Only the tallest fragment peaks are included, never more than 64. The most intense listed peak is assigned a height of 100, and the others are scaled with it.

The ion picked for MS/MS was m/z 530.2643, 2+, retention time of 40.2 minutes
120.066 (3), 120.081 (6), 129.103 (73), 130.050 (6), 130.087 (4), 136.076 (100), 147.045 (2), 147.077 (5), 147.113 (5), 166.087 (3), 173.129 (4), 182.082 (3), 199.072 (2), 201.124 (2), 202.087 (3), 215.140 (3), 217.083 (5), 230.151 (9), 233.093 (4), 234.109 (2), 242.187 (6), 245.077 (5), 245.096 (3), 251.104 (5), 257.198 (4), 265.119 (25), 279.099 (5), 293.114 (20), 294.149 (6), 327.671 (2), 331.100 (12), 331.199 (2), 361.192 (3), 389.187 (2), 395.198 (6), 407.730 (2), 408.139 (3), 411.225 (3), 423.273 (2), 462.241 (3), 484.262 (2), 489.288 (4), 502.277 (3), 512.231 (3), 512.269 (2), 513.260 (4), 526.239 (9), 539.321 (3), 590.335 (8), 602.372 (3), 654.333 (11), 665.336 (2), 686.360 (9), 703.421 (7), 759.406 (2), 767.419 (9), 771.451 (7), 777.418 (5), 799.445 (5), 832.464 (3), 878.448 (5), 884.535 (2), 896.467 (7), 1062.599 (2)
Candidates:
- YEIKMTKM(ox) (0.99)
Modified residues: oxidation on M8; Precursor error: +0.0 ppm; Bonds covered: 6 of 7; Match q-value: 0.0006; Protein match: Metalloproteinase inhibitor 1 (TIMP1, P01033); Location: 61-68; Protein's organism: Homo sapiens; Residues whose order the peaks leave open: K7-M8
Peak assignments: imm(Y) 136.08, y2-CH4SO 230.15, internal IK 242.19, a2 265.12, b2 293.11, y2 294.15, y5++ 327.67, y3-CH4SO 331.20, internal KMT 361.19, y3 395.20, y4-CH4SO 462.24, internal KMTK 489.29, y4 526.24, y5-CH4SO 590.34, y5 654.33, b5 665.34, y6-CH4SO 703.42, y6 767.42, y7-CH4SO 832.46, y7-H2O 878.45, y7 896.47

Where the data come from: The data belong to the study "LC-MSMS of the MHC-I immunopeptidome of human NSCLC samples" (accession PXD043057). Sample origin: Homo sapiens. Recorded for this sample: material: lung tumor tissue; clinical group: non-small cell lung carcinoma; extract: MHC class I immunoprecipitation (W6/32), eluted peptides. Digestion enzyme: none used. Instrument = orbitrap.